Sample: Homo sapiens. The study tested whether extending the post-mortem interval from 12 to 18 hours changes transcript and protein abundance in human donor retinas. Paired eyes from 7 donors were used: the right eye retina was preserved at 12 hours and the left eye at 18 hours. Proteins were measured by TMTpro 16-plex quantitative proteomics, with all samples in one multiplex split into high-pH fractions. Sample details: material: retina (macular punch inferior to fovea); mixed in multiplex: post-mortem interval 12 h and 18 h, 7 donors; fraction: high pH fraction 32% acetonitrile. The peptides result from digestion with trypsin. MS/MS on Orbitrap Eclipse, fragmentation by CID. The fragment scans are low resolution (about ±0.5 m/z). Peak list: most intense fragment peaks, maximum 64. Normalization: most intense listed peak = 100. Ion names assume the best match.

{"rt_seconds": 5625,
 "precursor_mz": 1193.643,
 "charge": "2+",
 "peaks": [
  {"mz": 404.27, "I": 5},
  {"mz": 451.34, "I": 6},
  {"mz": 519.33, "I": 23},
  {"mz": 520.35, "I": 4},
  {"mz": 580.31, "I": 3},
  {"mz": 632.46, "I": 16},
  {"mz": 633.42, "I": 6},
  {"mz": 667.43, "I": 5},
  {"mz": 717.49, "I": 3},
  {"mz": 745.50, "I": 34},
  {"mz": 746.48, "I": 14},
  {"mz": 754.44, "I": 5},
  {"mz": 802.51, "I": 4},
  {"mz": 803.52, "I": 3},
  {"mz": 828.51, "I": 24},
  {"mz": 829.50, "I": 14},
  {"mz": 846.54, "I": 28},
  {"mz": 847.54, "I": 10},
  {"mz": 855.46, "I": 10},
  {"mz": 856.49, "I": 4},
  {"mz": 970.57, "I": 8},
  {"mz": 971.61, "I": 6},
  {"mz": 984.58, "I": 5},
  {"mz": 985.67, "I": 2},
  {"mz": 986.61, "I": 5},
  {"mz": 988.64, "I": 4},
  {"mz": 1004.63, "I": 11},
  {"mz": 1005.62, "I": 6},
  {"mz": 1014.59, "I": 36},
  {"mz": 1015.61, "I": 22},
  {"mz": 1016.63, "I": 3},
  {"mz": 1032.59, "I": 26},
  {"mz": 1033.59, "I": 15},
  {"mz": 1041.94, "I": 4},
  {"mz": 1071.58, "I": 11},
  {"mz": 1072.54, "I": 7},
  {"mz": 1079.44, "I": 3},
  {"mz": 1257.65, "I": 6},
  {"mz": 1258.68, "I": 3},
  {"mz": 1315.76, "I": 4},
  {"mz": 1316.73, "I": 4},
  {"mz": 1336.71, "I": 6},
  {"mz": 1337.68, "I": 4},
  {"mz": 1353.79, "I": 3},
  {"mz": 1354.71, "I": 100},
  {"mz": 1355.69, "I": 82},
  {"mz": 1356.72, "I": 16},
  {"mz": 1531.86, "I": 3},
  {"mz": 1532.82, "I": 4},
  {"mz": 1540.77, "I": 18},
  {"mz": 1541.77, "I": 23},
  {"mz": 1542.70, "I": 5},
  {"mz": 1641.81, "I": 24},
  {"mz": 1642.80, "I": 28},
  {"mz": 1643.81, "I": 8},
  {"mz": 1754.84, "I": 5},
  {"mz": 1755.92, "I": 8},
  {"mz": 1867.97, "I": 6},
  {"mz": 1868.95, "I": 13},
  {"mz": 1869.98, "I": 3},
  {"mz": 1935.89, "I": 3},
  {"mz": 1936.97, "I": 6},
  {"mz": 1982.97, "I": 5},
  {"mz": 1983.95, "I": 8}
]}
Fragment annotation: 451.34 y1 | 580.31 y2 | 667.43 y3 | 754.44 y4 | 855.46 y5 | 984.58 y6 | 1071.58 y7 | 1257.65 y8 | 1354.71 y9 | 1540.77 y10 | 1641.81 y11 | 1754.84 y12 | 1867.97 y13 | 1982.97 y14 | 404.27 b1 | 519.33 b2 | 632.46 b3 | 745.50 b4 | 846.54 b5 | 1032.59 b6 | 1315.76 b8 | 1531.86 b10 | 1935.89 b14 | 1336.71 y9-H2O | 828.51 b5-H2O | 1014.59 b6-H2O | 717.49 a4 | 1004.63 a6 | 520.35 b2 isotope | 633.42 b3 isotope | 746.48 b4 isotope | 829.50 b5-H2O isotope | 847.54 b5 isotope | 856.49 y5 isotope | 985.67 y6 isotope | 1015.61 b6-H2O isotope | 1033.59 b6 isotope | 1072.54 y7 isotope | 1258.68 y8 isotope | 1355.69 y9 isotope | 1642.80 y11 isotope
Peptide: [TMTpro]-VDLITWPWSETSSEK[TMTpro]
Match confidence: 0.99
Chemical formula: C97[13C]14H170N20[15N]4O33; Calculated mass: 2385.2713 Da; Explained intensity: 81%; Cleavages seen: 14 of 14; From protein: Interphotoreceptor matrix proteoglycan 2 (IMPG2, Q9BZV3); Location: 609-623; Residues the ladder does not order: none